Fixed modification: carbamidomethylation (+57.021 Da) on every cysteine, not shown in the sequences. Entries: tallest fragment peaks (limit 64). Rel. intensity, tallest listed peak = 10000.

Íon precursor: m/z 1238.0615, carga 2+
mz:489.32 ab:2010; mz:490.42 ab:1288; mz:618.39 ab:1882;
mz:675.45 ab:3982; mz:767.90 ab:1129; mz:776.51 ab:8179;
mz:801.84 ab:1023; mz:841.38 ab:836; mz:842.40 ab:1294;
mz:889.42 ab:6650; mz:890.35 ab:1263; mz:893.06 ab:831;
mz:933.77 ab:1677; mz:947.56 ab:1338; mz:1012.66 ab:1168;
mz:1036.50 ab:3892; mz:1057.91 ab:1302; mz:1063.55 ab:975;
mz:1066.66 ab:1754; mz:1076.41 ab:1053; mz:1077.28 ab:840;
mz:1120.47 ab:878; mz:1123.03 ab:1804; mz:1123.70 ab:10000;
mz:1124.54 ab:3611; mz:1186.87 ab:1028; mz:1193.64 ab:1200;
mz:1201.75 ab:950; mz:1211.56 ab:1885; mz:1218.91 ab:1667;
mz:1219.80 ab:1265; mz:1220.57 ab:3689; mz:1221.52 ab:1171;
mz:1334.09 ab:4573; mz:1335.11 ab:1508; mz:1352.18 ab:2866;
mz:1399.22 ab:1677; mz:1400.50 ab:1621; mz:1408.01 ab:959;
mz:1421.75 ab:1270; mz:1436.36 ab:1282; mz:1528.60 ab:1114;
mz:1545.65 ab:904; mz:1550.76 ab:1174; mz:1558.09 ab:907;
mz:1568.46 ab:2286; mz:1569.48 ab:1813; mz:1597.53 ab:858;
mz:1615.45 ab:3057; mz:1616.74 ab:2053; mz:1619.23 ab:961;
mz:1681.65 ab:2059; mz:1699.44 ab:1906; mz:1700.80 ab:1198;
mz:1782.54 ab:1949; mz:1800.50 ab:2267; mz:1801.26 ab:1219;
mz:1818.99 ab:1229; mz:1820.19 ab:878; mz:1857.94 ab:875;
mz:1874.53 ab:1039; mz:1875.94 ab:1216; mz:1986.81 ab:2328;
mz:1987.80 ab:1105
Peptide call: ETIQECVSEYISFITGEANER
Conf.: high
Modifications: only the fixed ones; Calculated mass: 2474.1271 Da; Error: -7.5 ppm; Explained intensity: 50%; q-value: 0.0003; From protein: HAP3 subunit of HAP complex (OsHAP3E, Q6ZFM9); Taxon: Oryza sativa; Neutral mass: 2474.108 Da; Order not shown by the fragments: E1-T2, Q4-V7, Y10-I11, A18-R21
Marked peaks:
mz,ion
489.32,y4
618.39,y5
675.45,y6
776.51,y7
889.42,y8
1036.50,y9
1123.70,y10
1528.60,y13
1615.45,y14
1066.66,y18(2+)
1123.03,y19(2+)
947.56,b8
1076.41,b9
1857.94,b16
1986.81,b17
842.40,b7-H2O
1421.75,b12-H2O
1681.65,b14-H2O
890.35,y8 13C
1077.28,b9 13C
1124.54,y10 13C
1987.80,b17 13C

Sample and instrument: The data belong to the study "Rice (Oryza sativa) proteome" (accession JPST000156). Sample source (organism): Oryza sativa. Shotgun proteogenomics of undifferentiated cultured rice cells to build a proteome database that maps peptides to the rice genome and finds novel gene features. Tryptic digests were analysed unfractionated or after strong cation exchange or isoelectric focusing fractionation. Sample details: material: undifferentiated cultured cells; extract: tryptic digest; fraction: IEF fraction 1. Digestion was done with trypsin. The data come from LTQ Orbitrap. Fragments were measured at unit resolution, so match them within 0.5 m/z.